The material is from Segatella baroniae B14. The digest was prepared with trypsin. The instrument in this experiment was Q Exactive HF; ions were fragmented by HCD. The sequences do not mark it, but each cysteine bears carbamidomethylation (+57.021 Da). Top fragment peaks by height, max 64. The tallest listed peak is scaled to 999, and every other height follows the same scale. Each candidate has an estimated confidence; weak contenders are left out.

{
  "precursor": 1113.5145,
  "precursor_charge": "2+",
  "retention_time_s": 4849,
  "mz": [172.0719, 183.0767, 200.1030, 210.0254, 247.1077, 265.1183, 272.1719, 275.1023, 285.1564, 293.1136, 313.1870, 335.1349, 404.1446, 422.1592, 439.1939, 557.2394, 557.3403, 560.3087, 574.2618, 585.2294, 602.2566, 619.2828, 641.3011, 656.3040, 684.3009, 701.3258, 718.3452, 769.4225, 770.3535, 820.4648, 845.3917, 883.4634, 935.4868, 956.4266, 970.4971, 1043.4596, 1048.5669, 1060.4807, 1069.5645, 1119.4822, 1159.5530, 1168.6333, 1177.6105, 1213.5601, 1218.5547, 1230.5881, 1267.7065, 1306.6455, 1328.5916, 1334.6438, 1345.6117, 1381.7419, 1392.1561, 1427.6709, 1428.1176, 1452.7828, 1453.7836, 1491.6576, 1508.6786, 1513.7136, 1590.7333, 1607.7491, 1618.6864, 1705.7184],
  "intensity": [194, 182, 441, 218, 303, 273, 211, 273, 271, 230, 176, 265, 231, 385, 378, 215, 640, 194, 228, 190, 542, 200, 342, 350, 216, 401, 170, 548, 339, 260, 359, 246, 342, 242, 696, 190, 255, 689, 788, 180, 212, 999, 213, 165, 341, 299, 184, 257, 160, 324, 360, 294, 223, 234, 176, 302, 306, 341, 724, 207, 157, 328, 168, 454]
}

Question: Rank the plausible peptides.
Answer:
1. GNIGNYVYDAVSQGFHNVSAN | 0.99

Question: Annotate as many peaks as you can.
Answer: {"172.07": "b2", "285.16": "b3", "335.13": "int(GNY)", "439.19": "b5-NH3", "602.26": "b6-NH3", "619.28": "b6", "641.30": "y6", "701.33": "b7-NH3", "770.35": "y7-H2O", "845.39": "y8", "956.43": "y9-NH3", "1043.46": "y10-NH3", "1060.48": "y10", "1159.55": "y11", "1213.56": "y12-NH3", "1230.59": "y12", "1328.59": "y13-NH3", "1345.61": "y13", "1491.66": "y14-NH3", "1508.68": "y14", "1590.73": "y15-NH3", "1607.75": "y15"}

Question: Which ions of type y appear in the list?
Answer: y6, y8, y10, y11, y12, y13, y14 and y15.

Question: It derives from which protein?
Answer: Outer membrane protein (PBR_0332, D8DXY3), residues 899 to 919.

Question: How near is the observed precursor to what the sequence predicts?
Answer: Referenced to the computed m/z of 1113.5142, the error is +0.3 ppm.

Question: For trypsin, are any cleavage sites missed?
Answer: There are none.